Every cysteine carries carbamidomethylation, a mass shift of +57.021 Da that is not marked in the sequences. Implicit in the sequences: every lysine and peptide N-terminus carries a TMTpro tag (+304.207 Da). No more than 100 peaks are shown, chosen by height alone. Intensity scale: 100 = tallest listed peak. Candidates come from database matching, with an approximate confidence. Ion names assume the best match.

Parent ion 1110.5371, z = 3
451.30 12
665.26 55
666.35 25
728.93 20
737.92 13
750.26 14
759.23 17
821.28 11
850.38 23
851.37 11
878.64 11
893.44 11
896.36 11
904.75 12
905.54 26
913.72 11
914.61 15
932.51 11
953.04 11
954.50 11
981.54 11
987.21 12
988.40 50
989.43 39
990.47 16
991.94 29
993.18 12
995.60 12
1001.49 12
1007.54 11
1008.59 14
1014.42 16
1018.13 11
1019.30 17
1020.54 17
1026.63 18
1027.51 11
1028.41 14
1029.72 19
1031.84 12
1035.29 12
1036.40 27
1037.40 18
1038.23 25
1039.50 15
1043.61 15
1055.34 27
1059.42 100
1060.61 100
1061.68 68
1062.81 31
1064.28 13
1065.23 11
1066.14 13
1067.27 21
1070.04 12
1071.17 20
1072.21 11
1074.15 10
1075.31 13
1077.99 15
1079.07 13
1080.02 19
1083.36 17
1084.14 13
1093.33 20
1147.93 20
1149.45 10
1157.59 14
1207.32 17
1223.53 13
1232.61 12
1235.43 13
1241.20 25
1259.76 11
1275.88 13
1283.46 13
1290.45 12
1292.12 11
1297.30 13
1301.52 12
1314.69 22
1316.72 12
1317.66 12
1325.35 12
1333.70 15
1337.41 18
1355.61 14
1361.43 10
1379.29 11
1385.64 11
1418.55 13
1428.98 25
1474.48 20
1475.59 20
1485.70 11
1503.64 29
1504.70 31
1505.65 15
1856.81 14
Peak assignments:
1059.42 b(8)
665.26 b(4)
988.40 b(7)
989.43 b(7) iso1
1504.70 y(13) iso1
1503.64 y(13)
1036.40 y(9)
666.35 b(4) iso1
850.38 y(8)
1147.93 b(20)(2+)
1037.40 y(9) iso1
1026.63 b(18)(2+)
851.37 y(8) iso1
1485.70 y(13)-18
1149.45 y(10)
Ranking:
- ASSDPPEAPCTGPPSAPQELWFEVQGSAL - fairly high, 90%
Modified residues: only the fixed ones; Molecular formula: C141[13C]7H222N34[15N]2O49S; Theoretical neutral mass: 3328.5883 Da; Bonds covered: 8 of 28; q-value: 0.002; Source protein: Ephrin type-B receptor 6 (EPHB6, O15197); Neutral mass: 3328.589 Da; Specificity: one end was not made by the enzyme; Residues the ladder does not order: A1-D4, P5-E7, P9-A16, P17-Q18, F22-L29

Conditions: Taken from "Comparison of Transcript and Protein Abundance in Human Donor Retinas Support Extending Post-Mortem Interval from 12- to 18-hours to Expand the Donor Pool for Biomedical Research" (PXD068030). organism=Homo sapiens. Recorded for this sample: material: retina (macular punch inferior to fovea); mixed in multiplex: post-mortem interval 12 h and 18 h, 7 donors; fraction: high pH fraction 21% acetonitrile. Protein digestion was performed with trypsin. Acquired on Orbitrap Eclipse with CID. Fragment m/z values are accurate only to about 0.5.